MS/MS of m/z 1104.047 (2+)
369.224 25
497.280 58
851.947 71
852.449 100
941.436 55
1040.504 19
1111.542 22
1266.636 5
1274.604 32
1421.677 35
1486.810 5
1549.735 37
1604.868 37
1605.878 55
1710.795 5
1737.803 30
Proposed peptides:
1. IKDLGMGAFYAVGQGSDQPPR, probability 0.90
PTMs: none
Elemental formula: C97H151N27O30S
Calculated mass: 2206.0841 Da
Matched intensity: 55%
Bond coverage: 9 of 20
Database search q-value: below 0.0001
Source protein: Probable cytosol aminopeptidase (pepA, Q88P73)
Protein positions: 226-246
Protein's organism: Pseudomonas putida
Residues the ladder does not order: I1-L4, G5-M6, G7-A8, G13-D17, P19-R21
Marked peaks: 497.280 [y4+]; 941.436 [y9+]; 1549.735 [y15+]; 1421.677 [y13+]; 1274.604 [y12+]; 1737.803 [y17+]; 369.224 [y3+]; 1111.542 [y11+]; 1040.504 [y10+]; 1710.795 [b17+]; 1266.636 [b12+]

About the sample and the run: Organism(s): Pseudomonas putida KT2440. Experimental condition: strain: PaW85 (KT2440 isogenic); material: whole cells; genotype: rluA deletion; medium: M9 glucose + casamino acids; time: mid-log phase. The enzyme used for digestion was trypsin. MS instrument: LTQ Orbitrap XL.